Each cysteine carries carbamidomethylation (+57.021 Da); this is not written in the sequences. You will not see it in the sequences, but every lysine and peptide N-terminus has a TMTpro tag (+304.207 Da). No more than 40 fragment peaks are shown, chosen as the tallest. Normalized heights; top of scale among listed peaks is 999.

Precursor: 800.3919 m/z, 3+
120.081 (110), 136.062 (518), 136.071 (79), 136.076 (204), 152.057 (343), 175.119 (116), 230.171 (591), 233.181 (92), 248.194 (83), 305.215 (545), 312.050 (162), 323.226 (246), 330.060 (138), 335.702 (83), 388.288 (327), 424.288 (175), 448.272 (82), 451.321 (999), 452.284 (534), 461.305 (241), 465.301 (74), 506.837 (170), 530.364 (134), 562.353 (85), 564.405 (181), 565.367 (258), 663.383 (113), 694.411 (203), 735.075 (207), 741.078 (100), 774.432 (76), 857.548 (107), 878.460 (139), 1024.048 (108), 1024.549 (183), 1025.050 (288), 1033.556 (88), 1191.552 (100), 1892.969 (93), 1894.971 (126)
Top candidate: FLES[+79.9663]DS[+79.9663]EDEKK, confident
Modified residues: phosphorylation on S4 and phosphorylation on S6; Formula: C80[13C]21H164N16[15N]6O39P2; Share of listed intensity explained: 38%; Bond coverage: 5 of 10; Protein: Nucleolar protein 8 (Nol8, Q3UHX0); Organism: Mus musculus; Order not shown by the fragments: S4-D8, E9-K10
Peaks accounted for: 120.081 -> immonium F, 305.215 -> cleaved tag, 424.288 -> a1, 451.321 -> y1, 452.284 -> b1, 506.837 -> y3++, 565.367 -> b2, 663.383 -> y6-H3PO4++, 694.411 -> b3, 878.460 -> b5-H3PO4

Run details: The biological source of the sample is Mus musculus. Experimental condition: run type: fraction series; material: leukemia cells from xenograft; health: CRLF2-rearranged Ph-like B-cell acute lymphoblastic leukemia; treatment: ruxolitinib in vivo; extract: TiO2 phosphopeptide enrichment; mixed channels: ruxolitinib 0, 3, 7, 28, 56 days in two xenograft models; fraction: 3. Protease used: trypsin. Mass spectrometer: Q Exactive HF. Fragmentation method: HCD.